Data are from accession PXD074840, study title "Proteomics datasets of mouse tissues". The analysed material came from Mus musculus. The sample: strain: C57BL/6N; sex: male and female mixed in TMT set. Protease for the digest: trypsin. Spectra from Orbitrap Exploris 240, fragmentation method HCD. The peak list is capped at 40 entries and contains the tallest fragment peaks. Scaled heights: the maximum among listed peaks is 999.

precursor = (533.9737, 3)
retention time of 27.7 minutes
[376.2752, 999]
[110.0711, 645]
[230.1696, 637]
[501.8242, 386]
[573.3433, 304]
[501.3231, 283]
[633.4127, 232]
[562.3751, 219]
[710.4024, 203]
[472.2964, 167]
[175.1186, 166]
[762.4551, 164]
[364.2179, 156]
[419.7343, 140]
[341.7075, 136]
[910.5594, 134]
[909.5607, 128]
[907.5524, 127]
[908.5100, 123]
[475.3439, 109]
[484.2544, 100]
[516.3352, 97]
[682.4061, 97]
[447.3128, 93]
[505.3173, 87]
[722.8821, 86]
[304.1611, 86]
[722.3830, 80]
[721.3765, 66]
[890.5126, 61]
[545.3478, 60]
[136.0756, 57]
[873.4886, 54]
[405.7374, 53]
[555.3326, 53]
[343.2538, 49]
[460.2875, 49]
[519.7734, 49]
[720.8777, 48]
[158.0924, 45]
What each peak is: 110.0711 [imm H], 230.1696 [tag ion], 343.2538 [b1], 376.2752 [y1], 419.7343 [b5^2], 472.2964 [b2], 475.3439 [y2], 484.2544 [b6^2], 519.7734 [b7^2], 545.3478 [a3], 555.3326 [b3-18], 562.3751 [y3], 573.3433 [b3], 633.4127 [y4], 682.4061 [a4], 710.4024 [b4], 762.4551 [y5], 873.4886 [y6-17], 890.5126 [y6]
Peptide call: (+229.16)-LETHQEASVK(+229.16)
Certainty: almost certain
Modifications: a TMT 6/10/11-plex tag on the N-terminus and a TMT 6/10/11-plex tag on K10; Calculated monoisotopic mass: 1598.9034 Da; Mass error: -2.6 ppm; Intensity explained: 64%; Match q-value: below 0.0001; Order not shown by the fragments: none